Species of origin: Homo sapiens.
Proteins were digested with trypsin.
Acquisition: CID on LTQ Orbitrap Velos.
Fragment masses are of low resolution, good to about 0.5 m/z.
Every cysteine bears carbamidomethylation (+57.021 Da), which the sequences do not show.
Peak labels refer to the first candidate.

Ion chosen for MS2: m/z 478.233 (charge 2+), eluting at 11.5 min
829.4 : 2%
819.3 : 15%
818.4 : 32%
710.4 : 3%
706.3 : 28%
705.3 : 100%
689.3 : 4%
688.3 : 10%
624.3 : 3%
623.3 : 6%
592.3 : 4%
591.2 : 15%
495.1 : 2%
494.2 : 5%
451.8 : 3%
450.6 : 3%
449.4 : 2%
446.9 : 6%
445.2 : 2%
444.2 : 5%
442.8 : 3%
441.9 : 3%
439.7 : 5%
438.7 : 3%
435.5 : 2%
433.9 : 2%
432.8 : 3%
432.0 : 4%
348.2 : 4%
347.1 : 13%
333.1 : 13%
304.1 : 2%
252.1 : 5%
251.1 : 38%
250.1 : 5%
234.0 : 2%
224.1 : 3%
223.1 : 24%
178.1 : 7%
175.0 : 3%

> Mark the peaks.
175.0: y1 | 333.1: y3 | 591.2: y5 | 705.3: y6 | 818.4: y7 | 251.1: b2 | 494.2: b4 | 623.3: b5 | 444.2: y4-H2O | 688.3: y6-NH3 | 347.1: b3-H2O | 223.1: a2 | 495.1: b4 iso1 | 592.3: y5 iso1 | 624.3: b5 iso1 | 689.3: y6-NH3 iso1 | 706.3: y6 iso1 | 819.3: y7 iso1

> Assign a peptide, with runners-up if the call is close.
  HLNEEGTR, very strong, 99%

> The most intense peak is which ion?
m/z 705.3 is assigned as y6, that is, the last 6 residues (NEEGTR), charge 1+.

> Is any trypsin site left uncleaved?
None present.